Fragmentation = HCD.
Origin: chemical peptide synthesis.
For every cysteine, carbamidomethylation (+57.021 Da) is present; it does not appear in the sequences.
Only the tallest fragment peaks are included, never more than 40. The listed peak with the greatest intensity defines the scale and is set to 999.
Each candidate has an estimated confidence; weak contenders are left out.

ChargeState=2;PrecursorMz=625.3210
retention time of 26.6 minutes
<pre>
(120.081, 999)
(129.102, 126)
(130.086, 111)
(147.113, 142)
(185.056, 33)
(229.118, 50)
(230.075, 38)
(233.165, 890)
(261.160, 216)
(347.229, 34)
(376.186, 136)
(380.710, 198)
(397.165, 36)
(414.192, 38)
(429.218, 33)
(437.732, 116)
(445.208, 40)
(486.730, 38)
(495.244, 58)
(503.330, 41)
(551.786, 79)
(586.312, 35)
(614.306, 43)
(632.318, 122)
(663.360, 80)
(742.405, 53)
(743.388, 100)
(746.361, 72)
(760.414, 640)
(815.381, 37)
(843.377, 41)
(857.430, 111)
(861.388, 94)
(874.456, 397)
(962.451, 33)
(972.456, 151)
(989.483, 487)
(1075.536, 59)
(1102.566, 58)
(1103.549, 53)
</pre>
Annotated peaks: 147.113 = y1 | 347.229 = y3 | 503.330 = y4 | 663.360 = y5 | 760.414 = y6 | 380.710 = y6^2+ | 874.456 = y7 | 437.732 = y7^2+ | 989.483 = y8 | 495.244 = y8^2+ | 1102.566 = y9 | 551.786 = y9^2+ | 261.160 = b2 | 376.186 = b3 | 129.102 = y1-H2O | 130.086 = y1-NH3 | 742.405 = y6-H2O | 743.388 = y6-NH3 | 857.430 = y7-NH3 | 429.218 = y7-NH3^2+ | 972.456 = y8-NH3 | 233.165 = a2 | 229.118 = internal LD | 230.075 = internal DN | 414.192 = internal PCR | 614.306 = internal PCRSL | 120.081 = immonium F
Sequence: FLDNPCRSLK
Conf.: confident
PTMs: only the fixed ones
Formula: C54H88N16O16S
Theoretical neutral mass: 1248.6285 Da
Precursor error: -0.8 ppm
Share of listed intensity explained: 89%
Cleavages seen: 8 of 9
Residues whose order the peaks leave open: S8-L9